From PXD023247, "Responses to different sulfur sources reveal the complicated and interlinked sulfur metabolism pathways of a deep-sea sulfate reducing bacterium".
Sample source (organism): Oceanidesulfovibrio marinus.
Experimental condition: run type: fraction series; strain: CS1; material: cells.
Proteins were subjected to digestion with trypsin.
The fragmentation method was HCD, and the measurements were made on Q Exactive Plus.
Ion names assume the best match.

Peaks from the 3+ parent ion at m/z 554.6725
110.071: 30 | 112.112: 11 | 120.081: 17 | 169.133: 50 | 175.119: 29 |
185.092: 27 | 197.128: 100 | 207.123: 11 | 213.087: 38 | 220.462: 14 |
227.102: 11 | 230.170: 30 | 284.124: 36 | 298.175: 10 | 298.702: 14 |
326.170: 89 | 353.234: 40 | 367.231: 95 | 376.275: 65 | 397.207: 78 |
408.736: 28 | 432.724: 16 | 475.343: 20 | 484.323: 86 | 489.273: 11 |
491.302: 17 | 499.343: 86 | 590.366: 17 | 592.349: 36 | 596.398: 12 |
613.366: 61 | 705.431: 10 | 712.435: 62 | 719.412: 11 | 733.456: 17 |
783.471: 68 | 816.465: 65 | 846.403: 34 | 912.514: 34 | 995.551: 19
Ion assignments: {"110.07": "H immonium", "230.17": "tag ion", "367.23": "b5++", "376.28": "y1", "408.74": "y5++", "475.34": "y2", "499.34": "b3", "590.37": "y3", "596.40": "b4", "719.41": "y4", "733.46": "b5", "816.47": "y5", "912.51": "y6-NH3"}
Candidate peptides:
#1 (tmt)-VAVPHLPEN(deam)VK(tmt) (0.99)
Modified residues: a TMT 6/10/11-plex tag on the N-terminus, deamidation on N9 and a TMT 6/10/11-plex tag on K11; Calculated monoisotopic mass: 1660.9918 Da; Cleavages seen: 8 of 10; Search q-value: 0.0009; Protein's organism: Oceanidesulfovibrio marinus